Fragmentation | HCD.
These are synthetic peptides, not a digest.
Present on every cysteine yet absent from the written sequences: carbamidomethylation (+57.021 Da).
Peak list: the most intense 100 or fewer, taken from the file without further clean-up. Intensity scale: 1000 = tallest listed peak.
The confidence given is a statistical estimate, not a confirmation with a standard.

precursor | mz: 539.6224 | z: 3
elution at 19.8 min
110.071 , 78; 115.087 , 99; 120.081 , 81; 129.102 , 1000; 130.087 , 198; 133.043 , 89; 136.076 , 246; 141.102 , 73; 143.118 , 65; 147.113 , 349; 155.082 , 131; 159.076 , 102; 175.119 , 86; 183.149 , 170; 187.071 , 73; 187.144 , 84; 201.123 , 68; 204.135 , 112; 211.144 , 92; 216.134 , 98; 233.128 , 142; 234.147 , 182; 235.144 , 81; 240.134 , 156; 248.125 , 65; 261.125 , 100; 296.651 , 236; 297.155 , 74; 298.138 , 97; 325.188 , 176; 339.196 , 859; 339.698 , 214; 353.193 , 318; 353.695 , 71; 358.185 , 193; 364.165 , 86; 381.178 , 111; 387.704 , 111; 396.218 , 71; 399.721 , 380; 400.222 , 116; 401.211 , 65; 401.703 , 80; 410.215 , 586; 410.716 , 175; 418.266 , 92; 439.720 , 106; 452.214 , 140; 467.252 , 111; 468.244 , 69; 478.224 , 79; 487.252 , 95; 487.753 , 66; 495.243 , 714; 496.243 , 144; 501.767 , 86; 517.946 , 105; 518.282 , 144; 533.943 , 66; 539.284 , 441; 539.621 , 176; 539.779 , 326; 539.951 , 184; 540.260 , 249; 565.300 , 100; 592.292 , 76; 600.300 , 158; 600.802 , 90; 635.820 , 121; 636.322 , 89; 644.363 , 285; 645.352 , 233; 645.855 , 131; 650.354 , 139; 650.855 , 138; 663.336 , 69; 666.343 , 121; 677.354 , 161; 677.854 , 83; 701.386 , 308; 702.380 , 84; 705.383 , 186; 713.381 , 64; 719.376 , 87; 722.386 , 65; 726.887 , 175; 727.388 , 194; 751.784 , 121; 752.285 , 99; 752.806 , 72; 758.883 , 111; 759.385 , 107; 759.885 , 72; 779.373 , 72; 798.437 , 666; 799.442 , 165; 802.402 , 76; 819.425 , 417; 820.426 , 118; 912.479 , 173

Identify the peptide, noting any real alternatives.
GSGRHPLNPGPEALSK (0.99)

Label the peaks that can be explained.
- 129.102: y1-H2O
- 495.243: b5
- 798.437: y8
- 410.215: b8++
- 819.425: b8
- 399.721: y8++
- 147.113: y1
- 353.193: b7++
- 701.386: y7
- 644.363: y6
- 296.651: b6++
- 130.087: y1-NH3
- 358.185: b4
- 705.383: b7
- 539.951: p+++ M+1
- 234.147: y2
- 325.188: internal PLN
- 539.621: p+++
- 410.716: b8++ M+1
- 912.479: y9
- 183.149: internal PL-CO
- 799.442: y8 M+1
- 600.300: b12++
- 496.243: b5 M+1
- 452.214: internal PGPEA
- 155.082: internal PG
- 635.820: b13++
- 820.426: b8 M+1
- 400.222: y8++ M+1
- 381.178: internal PGPE
- 565.300: internal PGPEAL
- 216.134: y2-H2O
- 298.138: internal PEA
- 487.252: b10++
- 211.144: internal PL
- 418.266: y4
- 600.802: b12++ M+1
- 636.322: b13++ M+1
- 401.703: b8-NH3++
- 110.071: H immonium
- 802.402: b8-NH3
- 592.292: b6
- 297.155: b6++ M+1
- 353.695: b7++ M+1
- 201.123: y4-NH3++
- 533.943: p-NH3+++
- 487.753: b10++ M+1
- 248.125: b5++
- 401.211: b8-H2O++

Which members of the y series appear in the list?
y1, y2, y4, y6, y7, y8 and y9.